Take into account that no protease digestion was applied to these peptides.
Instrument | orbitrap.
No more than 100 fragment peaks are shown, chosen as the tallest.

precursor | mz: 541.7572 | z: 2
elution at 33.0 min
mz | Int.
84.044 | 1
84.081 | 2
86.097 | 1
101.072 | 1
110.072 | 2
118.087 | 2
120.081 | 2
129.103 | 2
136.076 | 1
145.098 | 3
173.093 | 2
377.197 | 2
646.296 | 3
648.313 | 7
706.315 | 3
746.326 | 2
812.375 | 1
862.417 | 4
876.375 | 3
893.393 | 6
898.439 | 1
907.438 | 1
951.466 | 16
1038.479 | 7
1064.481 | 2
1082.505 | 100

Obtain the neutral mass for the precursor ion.
The calculation (m/z − 1.00728) × 2 returns 1081.500 Da.

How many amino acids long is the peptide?
9 residues.

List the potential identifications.
TAFDRDRAM 99%

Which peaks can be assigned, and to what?
377.197 y3; 173.093 b2; 706.315 b6; 862.417 b7; 746.326 y6-NH3; 893.393 y7-NH3; 145.098 a2; 1082.505 precursor; 120.081 Imm-F

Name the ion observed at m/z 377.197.
m/z 377.197 is assigned as y3, that is, the last 3 residues (RAM), charge 1+.

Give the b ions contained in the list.
b2, b6 and b7.

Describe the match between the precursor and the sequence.
That is an error of +2.2 ppm, since the calculated m/z is 541.7560.